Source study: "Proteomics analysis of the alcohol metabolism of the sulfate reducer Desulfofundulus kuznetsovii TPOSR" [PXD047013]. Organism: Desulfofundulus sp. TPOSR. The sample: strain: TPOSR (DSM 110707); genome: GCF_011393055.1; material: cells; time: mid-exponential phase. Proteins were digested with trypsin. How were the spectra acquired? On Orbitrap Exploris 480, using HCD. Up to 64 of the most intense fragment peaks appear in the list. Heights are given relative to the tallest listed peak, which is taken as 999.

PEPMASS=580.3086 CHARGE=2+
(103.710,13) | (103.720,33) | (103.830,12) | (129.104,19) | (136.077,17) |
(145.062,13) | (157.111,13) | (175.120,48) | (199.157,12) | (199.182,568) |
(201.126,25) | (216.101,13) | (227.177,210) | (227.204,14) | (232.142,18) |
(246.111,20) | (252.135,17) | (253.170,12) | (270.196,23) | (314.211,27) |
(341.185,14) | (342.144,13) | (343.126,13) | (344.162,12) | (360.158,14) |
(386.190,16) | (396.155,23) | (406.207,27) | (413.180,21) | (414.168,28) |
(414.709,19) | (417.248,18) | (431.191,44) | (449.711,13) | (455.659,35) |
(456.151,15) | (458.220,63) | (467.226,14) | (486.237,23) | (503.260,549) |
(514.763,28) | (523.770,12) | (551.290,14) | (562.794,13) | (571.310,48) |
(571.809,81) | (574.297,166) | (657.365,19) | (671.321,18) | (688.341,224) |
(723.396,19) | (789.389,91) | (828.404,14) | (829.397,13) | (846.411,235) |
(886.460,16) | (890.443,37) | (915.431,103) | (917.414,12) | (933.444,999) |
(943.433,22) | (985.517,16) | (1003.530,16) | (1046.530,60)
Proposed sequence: LLSGTNAPSSGR [firm]
Calculated monoisotopic mass: 1158.5993 Da
Explained intensity: 84%
Bonds covered: 10 of 11
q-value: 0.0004
Stretches of unproven order: none
Annotation:
(103.710,13) "unassigned" | (103.720,33) "unassigned" | (103.830,12) "unassigned" | (129.104,19) "unassigned" | (136.077,17) "unassigned" |
(145.062,13) "internal SG" | (157.111,13) "y_1-H2O" | (175.120,48) "y_1" | (199.157,12) "unassigned" | (199.182,568) "a_2" |
(201.126,25) "internal LS" | (216.101,13) "internal TN" | (227.177,210) "b_2" | (227.204,14) "unassigned" | (232.142,18) "y_2" |
(246.111,20) "internal SGT" | (252.135,17) "unassigned" | (253.170,12) "unassigned" | (270.196,23) "unassigned" | (314.211,27) "b_3" |
(341.185,14) "unassigned" | (342.144,13) "unassigned" | (343.126,13) "unassigned" | (344.162,12) "unassigned" | (360.158,14) "unassigned" |
(386.190,16) "y_8-H2O++" | (396.155,23) "unassigned" | (406.207,27) "y_4" | (413.180,21) "unassigned" | (414.168,28) "unassigned" |
(414.709,19) "y_9-H2O++" | (417.248,18) "unassigned" | (431.191,44) "unassigned" | (449.711,13) "unassigned" | (455.659,35) "unassigned" |
(456.151,15) "unassigned" | (458.220,63) "y_10-H2O++" | (467.226,14) "y_10++" | (486.237,23) "y_5-NH3" | (503.260,549) "y_5" |
(514.763,28) "y_11-H2O++" | (523.770,12) "y_11++" | (551.290,14) "unassigned" | (562.794,13) "unassigned" | (571.310,48) "precursor-H2O++" |
(571.809,81) "unassigned" | (574.297,166) "y_6" | (657.365,19) "b_7" | (671.321,18) "y_7-NH3" | (688.341,224) "y_7" |
(723.396,19) "unassigned" | (789.389,91) "y_8" | (828.404,14) "y_9-H2O" | (829.397,13) "unassigned" | (846.411,235) "y_9" |
(886.460,16) "unassigned" | (890.443,37) "unassigned" | (915.431,103) "y_10-H2O" | (917.414,12) "unassigned" | (933.444,999) "y_10" |
(943.433,22) "unassigned" | (985.517,16) "unassigned" | (1003.530,16) "unassigned" | (1046.530,60) "y_11"